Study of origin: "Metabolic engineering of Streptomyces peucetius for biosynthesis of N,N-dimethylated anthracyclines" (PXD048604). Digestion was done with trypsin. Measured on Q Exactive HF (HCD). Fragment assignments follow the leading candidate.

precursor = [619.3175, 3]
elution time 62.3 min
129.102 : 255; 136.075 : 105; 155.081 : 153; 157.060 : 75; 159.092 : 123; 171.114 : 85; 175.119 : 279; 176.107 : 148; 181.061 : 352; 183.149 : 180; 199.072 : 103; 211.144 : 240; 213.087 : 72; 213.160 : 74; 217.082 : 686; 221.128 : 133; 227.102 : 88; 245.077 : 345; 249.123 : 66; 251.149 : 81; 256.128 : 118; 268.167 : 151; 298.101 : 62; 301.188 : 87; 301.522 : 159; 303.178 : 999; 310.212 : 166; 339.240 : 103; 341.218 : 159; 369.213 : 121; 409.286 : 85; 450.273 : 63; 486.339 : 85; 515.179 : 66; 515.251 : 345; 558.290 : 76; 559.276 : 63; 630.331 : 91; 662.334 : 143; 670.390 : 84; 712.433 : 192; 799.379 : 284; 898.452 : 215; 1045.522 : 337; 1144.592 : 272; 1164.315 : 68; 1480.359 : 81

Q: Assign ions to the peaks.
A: 175.12 = y1 +R | 303.18 = y2 +Q | 515.25 = y4 +PD | 662.33 = y5 +F | 799.38 = y6 +H | 898.45 = y7 +V | 1045.52 = y8 +F | 1144.59 = y9 +V | 245.08 = b2 +DE | 249.12 = y4-H2O^2 | 217.08 = a2 | 155.08 = int. GP | 183.15 = int. PL-CO | 211.14 = int. PL | 213.09 = int. PD | 213.16 = int. LV | 256.13 = int. TGP | 268.17 = int. GPL | 310.21 = int. PLV | 369.21 = int. TGPL

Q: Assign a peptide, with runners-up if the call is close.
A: DETGPLVVFVHFPDQR [99%]

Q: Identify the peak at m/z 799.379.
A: At m/z 799.379: y6, corresponding to the last 6 residues (HFPDQR), charge 1+.

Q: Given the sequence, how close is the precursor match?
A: We calculate m/z 619.3161, so the error is +2.3 ppm.

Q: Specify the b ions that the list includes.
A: b2.